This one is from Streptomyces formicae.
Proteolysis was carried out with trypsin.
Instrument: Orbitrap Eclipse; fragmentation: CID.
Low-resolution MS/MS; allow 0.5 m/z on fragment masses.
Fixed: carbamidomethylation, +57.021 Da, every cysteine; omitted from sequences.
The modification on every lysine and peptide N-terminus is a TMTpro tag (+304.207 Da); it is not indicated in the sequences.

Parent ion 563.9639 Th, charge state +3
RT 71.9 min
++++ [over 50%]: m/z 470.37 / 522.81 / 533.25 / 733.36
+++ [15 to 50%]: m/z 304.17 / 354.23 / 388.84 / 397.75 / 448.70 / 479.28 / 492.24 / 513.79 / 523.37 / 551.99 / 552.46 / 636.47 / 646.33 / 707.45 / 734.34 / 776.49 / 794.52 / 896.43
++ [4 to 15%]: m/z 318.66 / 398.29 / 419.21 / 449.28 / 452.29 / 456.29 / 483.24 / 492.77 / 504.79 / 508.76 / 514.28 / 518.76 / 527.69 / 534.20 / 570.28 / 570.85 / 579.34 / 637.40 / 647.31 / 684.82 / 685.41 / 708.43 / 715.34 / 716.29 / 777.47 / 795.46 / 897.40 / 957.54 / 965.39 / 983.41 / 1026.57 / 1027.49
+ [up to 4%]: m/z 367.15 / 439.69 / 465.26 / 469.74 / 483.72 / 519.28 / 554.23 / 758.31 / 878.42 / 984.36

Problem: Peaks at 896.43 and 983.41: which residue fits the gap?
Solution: A residue mass of 87.03, that of serine (S), matches the observed gap of 86.98.

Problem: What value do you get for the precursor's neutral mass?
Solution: 1688.870 Da, i.e. (m/z − 1.00728) × 3.

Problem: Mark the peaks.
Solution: y2 = 304.17, y3 = 419.21, y4 = 533.25, y5 = 646.33, y6 = 733.36, y6^2 = 367.15, y7 = 896.43, y7^2 = 448.70, y8 = 983.41, y8^2 = 492.24, y9^2 = 527.69, b1 = 452.29, b4 = 707.45, b4^2 = 354.23, b5 = 794.52, b5^2 = 397.75, b6 = 957.54, b6^2 = 479.28, b7^2 = 522.81, b8^2 = 579.34, y6-18 = 715.34, y6-17 = 716.29, y7-18 = 878.42, y8-18^2 = 483.24, y9-18^2 = 518.76, b5-18 = 776.49, b6-18^2 = 470.37, b7-18 = 1026.57, b7-18^2 = 513.79, b3 or b9^2 = 636.47, y4 13C = 534.20, y5 13C = 647.31, b4 13C = 708.43, y6 13C = 734.34, b5-18 13C = 777.47, b5 13C = 795.46, y7 13C = 897.40, y8 13C = 984.36, b7-18 13C = 1027.49

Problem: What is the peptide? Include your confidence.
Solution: FIAASYSINDER
Probability: 99%

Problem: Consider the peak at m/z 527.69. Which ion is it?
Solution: Peak m/z 527.69 -> y9^2: the last 9 residues (ASYSINDER), charge 2+.